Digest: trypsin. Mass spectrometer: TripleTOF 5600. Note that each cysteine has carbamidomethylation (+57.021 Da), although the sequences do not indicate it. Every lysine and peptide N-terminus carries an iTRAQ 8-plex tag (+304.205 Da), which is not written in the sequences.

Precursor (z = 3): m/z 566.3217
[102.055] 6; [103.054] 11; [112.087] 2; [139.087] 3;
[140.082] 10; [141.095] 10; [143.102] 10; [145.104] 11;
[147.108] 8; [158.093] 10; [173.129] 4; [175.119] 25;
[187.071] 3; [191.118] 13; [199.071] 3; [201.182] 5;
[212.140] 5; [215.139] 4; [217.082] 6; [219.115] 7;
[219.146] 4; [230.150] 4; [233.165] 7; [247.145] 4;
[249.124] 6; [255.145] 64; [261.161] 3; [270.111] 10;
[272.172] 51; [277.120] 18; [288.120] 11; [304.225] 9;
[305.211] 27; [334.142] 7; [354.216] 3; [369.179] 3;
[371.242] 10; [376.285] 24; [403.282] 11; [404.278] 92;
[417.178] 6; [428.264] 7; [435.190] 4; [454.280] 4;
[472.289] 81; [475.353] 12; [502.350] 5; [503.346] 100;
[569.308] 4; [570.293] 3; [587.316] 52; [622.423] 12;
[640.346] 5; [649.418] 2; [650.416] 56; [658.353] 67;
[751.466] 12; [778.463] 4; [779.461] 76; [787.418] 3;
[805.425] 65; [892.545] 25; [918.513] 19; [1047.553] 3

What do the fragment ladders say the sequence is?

The neutral mass of the precursor (m/z 566.3217, 3+) is 1695.943 Da.

y ions, from the C-terminus, starting at water plus a proton (19.018):
y1 175.119: +156.101 = R
y2 272.172: +97.053 = P
y3 371.242: +99.070 = V
y4 472.289: +101.047 = T
y5 587.316: +115.027 = D
y6 658.353: +71.037 = A
y7 805.425: +147.072 = F
y8 918.513: +113.088 = L/I
y9 1047.553: +129.040 = E
Taking the last y ion from MH+ leaves 649.40 = an unread stretch

b ladder from the N-terminus, baseline proton = 1.007:
b1 404.278: +403.271 = V with the terminal +304.21
b2 503.346: +99.068 = V
b3 650.416: +147.070 = F
b4 779.461: +129.045 = E
b5 892.545: +113.084 = L/I

Assigned peptide VVFELFADTVPR, theoretical mass 1695.950 Da. Note that the steps do not separate L from I.

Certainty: near certain
Peak annotations:
102.055 → immonium E
112.087 → immonium R-NH3
158.093 → y1-NH3
175.119 → y1
187.071 → internal-AD
191.118 → internal-FA-CO
199.071 → internal-DT-H2O
217.082 → internal-DT
219.115 → internal-FA
233.165 → internal-LF-CO
247.145 → internal-VF
249.124 → internal-FE-CO
255.145 → y2-NH3
261.161 → internal-LF
270.111 → internal-ADT-H2O
272.172 → y2
277.120 → internal-FE
288.120 → internal-ADT
305.211 → cleaved tag
334.142 → internal-FAD
354.216 → y3-NH3
371.242 → y3
376.285 → a1
404.278 → b1
435.190 → internal-FADT
454.280 → y4-H2O
472.289 → y4
475.353 → a2
503.346 → b2
569.308 → y5-H2O
570.293 → y5-NH3
587.316 → y5
622.423 → a3
640.346 → y6-H2O
650.416 → b3
658.353 → y6
751.466 → a4
779.461 → b4
787.418 → y7-H2O
805.425 → y7
892.545 → b5
918.513 → y8
1047.553 → y9